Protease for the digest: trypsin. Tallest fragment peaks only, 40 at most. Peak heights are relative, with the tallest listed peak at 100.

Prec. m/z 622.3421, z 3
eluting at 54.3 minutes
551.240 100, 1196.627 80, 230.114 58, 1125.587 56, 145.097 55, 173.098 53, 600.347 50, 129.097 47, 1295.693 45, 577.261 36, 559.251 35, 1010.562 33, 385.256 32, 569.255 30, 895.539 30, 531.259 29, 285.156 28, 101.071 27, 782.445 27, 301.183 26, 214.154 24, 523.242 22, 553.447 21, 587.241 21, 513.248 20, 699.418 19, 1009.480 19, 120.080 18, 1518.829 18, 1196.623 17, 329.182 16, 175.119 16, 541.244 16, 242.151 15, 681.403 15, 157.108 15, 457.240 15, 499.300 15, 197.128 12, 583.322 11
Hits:
  TAGVQIVADDLT(-h2o)VTNPLR (85%)
Elemental formula: C81H137N23O27 | Share of listed intensity explained: 58% | Bond coverage: 14 of 17
Peak assignments:
1196.63	y11
230.11	b3
1125.59	y10
145.10	a2
600.35	y5
1295.69	y12
1010.56	y9
385.26	y3
895.54	y8
285.16	int GVQ
101.07	imm. Q
782.45	y7
214.15	int QI-CO
699.42	y6
1518.83	y14-H2O
329.18	b4
175.12	y1
242.15	int QI
681.40	y6-H2O
157.11	y1-H2O
457.24	b5
499.30	y4
197.13	int LT(-h2o)
583.32	y5-NH3